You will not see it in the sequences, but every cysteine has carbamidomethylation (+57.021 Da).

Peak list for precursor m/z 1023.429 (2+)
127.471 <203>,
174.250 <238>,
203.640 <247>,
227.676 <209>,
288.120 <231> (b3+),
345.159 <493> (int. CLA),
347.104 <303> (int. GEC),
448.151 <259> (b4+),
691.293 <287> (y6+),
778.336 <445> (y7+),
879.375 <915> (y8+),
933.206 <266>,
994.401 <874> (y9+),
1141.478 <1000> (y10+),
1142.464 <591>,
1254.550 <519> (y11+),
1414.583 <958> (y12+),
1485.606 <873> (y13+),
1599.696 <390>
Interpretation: TGECLACLFDTSGQNCGR (high)
Modified residues: only the fixed ones
Chemical formula: C80H128N26O31S3
Monoisotopic mass: 2044.8401 Da
Bond coverage: 10 of 17
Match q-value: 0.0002
Neutral mass: 2044.843 Da
Order taken from the database: T1-E3, G13-R18

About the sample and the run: For digestion, trypsin was used. Measurements were performed with Q Exactive HF as the instrument.